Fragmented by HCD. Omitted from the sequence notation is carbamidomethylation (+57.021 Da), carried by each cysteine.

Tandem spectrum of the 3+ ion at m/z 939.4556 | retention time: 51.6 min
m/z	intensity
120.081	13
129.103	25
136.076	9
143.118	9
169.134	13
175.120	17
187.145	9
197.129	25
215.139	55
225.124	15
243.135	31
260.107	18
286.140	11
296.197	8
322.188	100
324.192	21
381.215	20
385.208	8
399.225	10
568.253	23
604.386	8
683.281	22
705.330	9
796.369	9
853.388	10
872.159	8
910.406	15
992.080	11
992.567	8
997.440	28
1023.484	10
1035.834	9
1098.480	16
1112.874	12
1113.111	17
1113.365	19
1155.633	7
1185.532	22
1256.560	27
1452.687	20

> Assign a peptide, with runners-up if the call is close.
ELVGIDYSLMKDPVASTSNLDMDFR, very strong, 99%

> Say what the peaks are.
120.081 imm(F), 136.076 imm(Y), 169.134 int. PV-CO, 175.120 y1, 197.129 int. PV, 215.139 a2, 225.124 b2-H2O, 243.135 b2, 286.140 int. GID, 322.188 y2, 324.192 b3-H2O, 381.215 b4-H2O, 385.208 int. VGID, 399.225 b4, 568.253 y4, 683.281 y5, 796.369 y6, 910.406 y7, 997.440 y8, 1098.480 y9, 1185.532 y10, 1256.560 y11, 1452.687 y13

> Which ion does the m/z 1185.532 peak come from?
The ion y10 accounts for m/z 1185.532: the last 10 residues (STSNLDMDFR), charge 1+.